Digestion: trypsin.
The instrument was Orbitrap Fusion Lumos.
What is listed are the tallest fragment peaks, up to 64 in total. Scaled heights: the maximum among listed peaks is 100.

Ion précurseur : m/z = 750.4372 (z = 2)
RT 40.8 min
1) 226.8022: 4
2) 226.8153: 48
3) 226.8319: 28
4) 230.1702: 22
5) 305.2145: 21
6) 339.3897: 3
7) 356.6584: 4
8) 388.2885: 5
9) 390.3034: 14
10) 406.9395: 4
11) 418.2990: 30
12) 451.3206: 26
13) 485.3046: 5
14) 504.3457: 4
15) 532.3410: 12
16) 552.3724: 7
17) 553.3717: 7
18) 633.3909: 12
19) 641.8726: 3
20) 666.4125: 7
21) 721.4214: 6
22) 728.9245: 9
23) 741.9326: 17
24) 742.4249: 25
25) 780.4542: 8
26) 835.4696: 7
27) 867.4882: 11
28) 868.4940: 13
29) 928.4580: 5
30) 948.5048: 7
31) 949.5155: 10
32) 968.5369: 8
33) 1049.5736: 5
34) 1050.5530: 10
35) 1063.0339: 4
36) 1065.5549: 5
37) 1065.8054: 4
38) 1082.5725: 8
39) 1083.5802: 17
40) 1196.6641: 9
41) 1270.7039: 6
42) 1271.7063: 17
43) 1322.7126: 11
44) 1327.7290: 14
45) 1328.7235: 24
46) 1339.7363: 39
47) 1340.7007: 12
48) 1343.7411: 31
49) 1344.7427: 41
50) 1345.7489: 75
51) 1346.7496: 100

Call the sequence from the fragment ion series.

The uncharged mass of the precursor at m/z 750.4372 (2+) is 1498.860 Da.

y series | from C-terminus | start H2O + H+ (19.018):
y1 451.3206: +432.3028 = K(+304.21)
y2 552.3724: +101.0518 = T
y3 666.4125: +114.0401 = N
y4 780.4542: +114.0417 = N
y5 867.4882: +87.0340 = S
y6 968.5369: +101.0487 = T
y7 1082.5725: +114.0356 = N
From the final y ion to the whole peptide (MH+): 417.29 = L/I with the terminal +304.21

Take a proton (1.007) as the start and read the b series from the N-terminus:
b1 418.2990: +417.2917 = L/I with the terminal +304.21
b2 532.3410: +114.0420 = N
b3 633.3909: +101.0499 = T
b ion 948.5048: +315.1139 = a gap (could be E + W, in either order)
Subtract the last b ion from the whole peptide (MH+, less water): 533.35 = a gap (could be K(+304.21) + T, in either order)

Peptide: (tmtpro)-LNTSNNTK(tmtpro) | calculated mass: 1498.860 Da. The ladders do not distinguish L from I.

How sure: high, 99%
Peaks accounted for:
305.2145 → cleaved tag
390.3034 → a1
418.2990 → b1
451.3206 → y1
504.3457 → a2
532.3410 → b2
552.3724 → y2
633.3909 → b3
666.4125 → y3
741.9326 → precursor-NH3 2+
780.4542 → y4
867.4882 → y5
948.5048 → b6
968.5369 → y6
1065.5549 → y7-NH3
1082.5725 → y7